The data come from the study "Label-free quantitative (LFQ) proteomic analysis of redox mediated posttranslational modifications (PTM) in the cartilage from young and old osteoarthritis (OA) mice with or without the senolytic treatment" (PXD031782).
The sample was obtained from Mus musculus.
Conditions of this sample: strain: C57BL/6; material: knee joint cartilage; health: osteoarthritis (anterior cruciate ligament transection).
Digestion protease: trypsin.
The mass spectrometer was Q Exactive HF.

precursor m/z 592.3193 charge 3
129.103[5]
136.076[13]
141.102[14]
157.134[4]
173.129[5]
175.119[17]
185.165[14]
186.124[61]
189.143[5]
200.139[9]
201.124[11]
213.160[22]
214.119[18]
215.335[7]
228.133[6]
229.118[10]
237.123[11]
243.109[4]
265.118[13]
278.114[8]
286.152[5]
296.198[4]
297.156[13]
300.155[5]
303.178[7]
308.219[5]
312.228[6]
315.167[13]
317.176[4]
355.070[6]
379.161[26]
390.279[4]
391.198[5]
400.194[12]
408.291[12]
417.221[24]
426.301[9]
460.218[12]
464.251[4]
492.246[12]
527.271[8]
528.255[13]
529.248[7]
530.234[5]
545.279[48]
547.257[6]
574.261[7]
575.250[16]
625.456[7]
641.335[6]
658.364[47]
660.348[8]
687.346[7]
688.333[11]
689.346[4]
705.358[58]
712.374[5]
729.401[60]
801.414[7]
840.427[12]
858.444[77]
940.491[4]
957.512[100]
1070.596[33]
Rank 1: (cam)-GVTYNIIVEALQNQR - 45%
Fragment ions:
mz,ion
136.076,immonium Y
173.129,int. VT-28
175.119,y1
185.165,int. IV-28
186.124,a2
200.139,int. NI-28
201.124,int. VT
213.160,int. IV
214.119,b2
228.133,int. NI
229.118,int. VE
237.123,int. TY-28
243.109,int. QN
265.118,int. TY
278.114,int. YN
286.152,y2-17
297.156,b3-18
300.155,int. VEA
303.178,y2
315.167,b3
379.161,int. TYN
391.198,int. YNI
400.194,y3-17
417.221,y3
460.218,b4-18
492.246,int. TYNI
527.271,y4-18
528.255,y4-17
545.279,y4
574.261,b5-18
575.250,b5-17
641.335,y5-17
658.364,y5
687.346,b6-18
688.333,b6-17
705.358,b6
712.374,y6-17
729.401,y6
801.414,b7-17
840.427,y7-18
858.444,y7
940.491,y8-17
957.512,y8
1070.596,y9